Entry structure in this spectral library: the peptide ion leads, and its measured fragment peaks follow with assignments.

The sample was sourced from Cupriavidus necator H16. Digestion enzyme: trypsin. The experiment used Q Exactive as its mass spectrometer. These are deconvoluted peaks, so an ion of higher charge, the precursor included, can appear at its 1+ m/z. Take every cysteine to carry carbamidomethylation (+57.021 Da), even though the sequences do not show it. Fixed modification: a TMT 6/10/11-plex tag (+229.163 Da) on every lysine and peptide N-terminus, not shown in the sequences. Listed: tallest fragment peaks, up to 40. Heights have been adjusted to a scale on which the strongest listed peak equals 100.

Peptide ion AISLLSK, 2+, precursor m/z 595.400
(110.072, 13)
(112.088, 6)
(117.103, 6)
(120.082, 12)
(136.076, 8)
(143.119, 5)
(158.093, 4)
(159.093, 4)
(167.094, 4)
(173.151, 8)
(175.120, 15)
(186.154, 6)
(199.182, 4)
(211.109, 4)
(228.135, 17)
(230.171, 57) [whole tag]
(273.214, 9) [a1]
(285.010, 5)
(299.062, 5)
(301.209, 20) [b1]
(343.256, 4)
(376.277, 24) [y1]
(386.298, 4) [a2]
(414.293, 9) [b2]
(463.310, 10) [y2]
(473.331, 4) [a3]
(475.347, 4)
(576.394, 7) [y3]
(614.410, 8) [b4]
(689.478, 4) [y4]
(727.493, 5) [b5]
(737.395, 7)
(776.509, 9) [y5]
(850.480, 8)
(889.594, 5) [y6]
(960.631, 4)
(963.564, 8)
(1001.643, 9)
(1034.676, 33)
(1189.797, 100) [precursor]
Reliability: secure, 99%